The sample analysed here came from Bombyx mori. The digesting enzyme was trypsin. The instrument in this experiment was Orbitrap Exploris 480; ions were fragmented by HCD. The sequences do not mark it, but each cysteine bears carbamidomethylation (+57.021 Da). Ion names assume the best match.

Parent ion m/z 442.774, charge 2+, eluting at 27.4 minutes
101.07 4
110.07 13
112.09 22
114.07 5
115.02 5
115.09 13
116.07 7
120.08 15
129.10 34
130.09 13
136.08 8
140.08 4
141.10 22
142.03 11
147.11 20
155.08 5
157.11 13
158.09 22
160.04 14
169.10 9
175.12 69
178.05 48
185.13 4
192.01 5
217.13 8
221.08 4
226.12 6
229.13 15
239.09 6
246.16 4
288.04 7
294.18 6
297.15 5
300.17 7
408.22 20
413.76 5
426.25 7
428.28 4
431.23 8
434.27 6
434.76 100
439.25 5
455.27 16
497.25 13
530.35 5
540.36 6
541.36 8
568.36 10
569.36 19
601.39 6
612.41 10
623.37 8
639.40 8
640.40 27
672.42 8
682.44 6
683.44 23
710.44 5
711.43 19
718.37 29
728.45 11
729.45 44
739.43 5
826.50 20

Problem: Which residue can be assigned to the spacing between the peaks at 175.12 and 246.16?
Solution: The separation is 71.04, consistent with alanine (A) at residue mass 71.04.

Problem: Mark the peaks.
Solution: immonium R-NH3 (112.09) | y1-H2O (157.11) | y1-NH3 (158.09) | y1 (175.12) | y2-NH3 (229.13) | y2 (246.16) | y3-NH3 (300.17) | parent-NH3++ (434.27) | b5 (455.27) | b6 (568.36) | b7 (639.40) | a8 (682.44) | b8 (710.44) | y8 (728.45)

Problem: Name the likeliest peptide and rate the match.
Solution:
  RGAAVIAAR, 99%

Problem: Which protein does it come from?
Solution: Malate dehydrogenase (692952, A0A8R2C7F7), residues 253 to 261; number of other genes with the same peptide: 1.

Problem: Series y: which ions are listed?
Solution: y1, y2 and y8.